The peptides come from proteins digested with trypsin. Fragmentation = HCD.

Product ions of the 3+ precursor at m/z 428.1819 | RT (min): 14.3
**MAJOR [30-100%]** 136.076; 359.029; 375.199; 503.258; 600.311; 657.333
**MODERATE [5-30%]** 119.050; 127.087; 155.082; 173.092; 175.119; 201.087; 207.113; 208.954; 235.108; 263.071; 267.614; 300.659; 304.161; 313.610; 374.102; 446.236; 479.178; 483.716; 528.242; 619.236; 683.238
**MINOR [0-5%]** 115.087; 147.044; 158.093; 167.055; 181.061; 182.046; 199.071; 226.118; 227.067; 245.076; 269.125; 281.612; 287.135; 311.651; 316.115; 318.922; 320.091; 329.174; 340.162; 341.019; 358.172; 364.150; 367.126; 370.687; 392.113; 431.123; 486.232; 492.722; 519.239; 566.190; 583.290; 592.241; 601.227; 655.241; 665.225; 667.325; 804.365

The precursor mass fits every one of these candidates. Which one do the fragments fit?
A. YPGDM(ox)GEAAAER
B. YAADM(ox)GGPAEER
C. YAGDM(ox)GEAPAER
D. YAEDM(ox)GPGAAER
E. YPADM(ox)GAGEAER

(D)
Matches among the b and y ions: 4 for A, 4 for B, 4 for C, 13 for D and 3 for E.

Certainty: 90%
Identified fragments: GP-CO internal at 127.087 | Y immonium at 136.076 | GP internal at 155.082 | y1-NH3 at 158.093 | AE-CO internal at 173.092 | y1 at 175.119 | AE internal at 201.087 | a2 at 207.113 | PGA internal at 226.118 | ED-H2O internal at 227.067 | b2 at 235.108 | ED internal at 245.076 | DM(ox) internal at 263.071 | y2-NH3 at 287.135 | y6(2+) at 300.659 | y2 at 304.161 | AED internal at 316.115 | DM(ox)G internal at 320.091 | y3-NH3 at 358.172 | b3 at 364.150 | EDM(ox)-H2O internal at 374.102 | y3 at 375.199 | EDM(ox) internal at 392.113 | y4 at 446.236 | b4 at 479.178 | y5-NH3 at 486.232 | y5 at 503.258 | y6 at 600.311 | b6-CH4SO at 619.236 | a6 at 655.241 | y7 at 657.333 | b6-H2O at 665.225 | b6 at 683.238 | y8 at 804.365